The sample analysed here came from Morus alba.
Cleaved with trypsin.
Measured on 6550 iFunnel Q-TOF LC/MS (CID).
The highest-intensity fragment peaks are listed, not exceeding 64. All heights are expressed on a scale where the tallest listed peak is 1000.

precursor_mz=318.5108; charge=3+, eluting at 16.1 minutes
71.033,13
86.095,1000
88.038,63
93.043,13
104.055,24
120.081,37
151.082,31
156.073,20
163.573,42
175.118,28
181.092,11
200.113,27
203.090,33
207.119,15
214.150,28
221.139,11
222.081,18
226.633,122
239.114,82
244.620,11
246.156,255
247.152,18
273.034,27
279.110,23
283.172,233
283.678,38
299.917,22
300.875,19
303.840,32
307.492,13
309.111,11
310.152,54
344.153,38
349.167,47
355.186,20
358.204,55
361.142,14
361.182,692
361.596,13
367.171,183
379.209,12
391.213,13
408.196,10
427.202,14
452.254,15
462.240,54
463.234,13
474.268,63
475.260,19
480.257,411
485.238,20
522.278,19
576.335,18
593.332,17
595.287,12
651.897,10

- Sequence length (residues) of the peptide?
  Residues: 8.

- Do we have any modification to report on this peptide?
  No reportable modification.

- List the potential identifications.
  1. THQLIDAR: firm

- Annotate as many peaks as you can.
  L/I immonium = 86.095, D immonium = 88.038, y_1 = 175.118, y_3++ = 181.092, b_2 = 239.114, y_2 = 246.156, y_3-NH3 = 344.153, b_3-H2O = 349.167, y_6++ = 358.204, y_3 = 361.182, b_3 = 367.171, int HQL = 379.209, b_4-H2O = 462.240, b_4-NH3 = 463.234, y_4 = 474.268, b_4 = 480.257, b_5 = 593.332